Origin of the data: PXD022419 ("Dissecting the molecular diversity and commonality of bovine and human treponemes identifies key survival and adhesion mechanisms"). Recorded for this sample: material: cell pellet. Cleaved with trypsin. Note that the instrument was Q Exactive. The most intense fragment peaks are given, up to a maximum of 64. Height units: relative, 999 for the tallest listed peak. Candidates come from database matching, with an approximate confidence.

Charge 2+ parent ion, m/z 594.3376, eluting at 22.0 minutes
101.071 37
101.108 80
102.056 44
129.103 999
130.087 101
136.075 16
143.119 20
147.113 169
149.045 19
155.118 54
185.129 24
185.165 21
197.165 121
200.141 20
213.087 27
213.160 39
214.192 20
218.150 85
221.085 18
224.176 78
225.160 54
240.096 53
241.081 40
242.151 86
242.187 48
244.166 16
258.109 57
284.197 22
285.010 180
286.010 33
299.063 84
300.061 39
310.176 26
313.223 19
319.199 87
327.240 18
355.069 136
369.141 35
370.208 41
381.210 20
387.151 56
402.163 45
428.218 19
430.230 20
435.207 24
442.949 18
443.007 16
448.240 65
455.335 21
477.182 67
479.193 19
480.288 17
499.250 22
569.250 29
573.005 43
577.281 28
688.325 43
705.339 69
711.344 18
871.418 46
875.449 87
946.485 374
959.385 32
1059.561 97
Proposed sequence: KLAGIQEETAK
Confidence: very strong, 99%
Next best: nothing close
Mods: none; Theoretical neutral mass: 1186.6558 Da; Error: +4.1 ppm; Cleavages seen: 9 of 10; Source protein: Antigen TyF1 (FUT82_14230, A0A0B7GSH7); Precursor neutral mass: 1186.661 Da; Peptide ends: one end was not made by the enzyme; Order not fixed by the main ion series: G4-I5
Identified fragments:
101.071 37 imm Q
101.108 80 a1
102.056 44 imm E
129.103 999 y1-H2O
130.087 101 y1-NH3
136.075 16 n/a
143.119 20 n/a
147.113 169 y1
149.045 19 n/a
155.118 54 n/a
185.129 24 n/a
185.165 21 n/a
197.165 121 n/a
200.141 20 y2-H2O
213.087 27 n/a
213.160 39 n/a
214.192 20 a2
218.150 85 y2
221.085 18 n/a
224.176 78 b2-H2O
225.160 54 b2-NH3
240.096 53 n/a
241.081 40 n/a
242.151 86 LAG internal
242.187 48 b2
244.166 16 n/a
258.109 57 n/a
284.197 22 n/a
285.010 180 n/a
286.010 33 n/a
299.063 84 n/a
300.061 39 n/a
310.176 26 n/a
313.223 19 b3
319.199 87 y3
327.240 18 n/a
355.069 136 n/a
369.141 35 QEE-H2O internal
370.208 41 AGIQ internal
381.210 20 n/a
387.151 56 QEE internal
402.163 45 n/a
428.218 19 n/a
430.230 20 y4-H2O
435.207 24 n/a
442.949 18 n/a
443.007 16 n/a
448.240 65 y4
455.335 21 n/a
477.182 67 n/a
479.193 19 n/a
480.288 17 n/a
499.250 22 n/a
569.250 29 n/a
573.005 43 n/a
577.281 28 y5
688.325 43 n/a
705.339 69 y6
711.344 18 n/a
871.418 46 n/a
875.449 87 y8
946.485 374 y9
959.385 32 n/a
1059.561 97 y10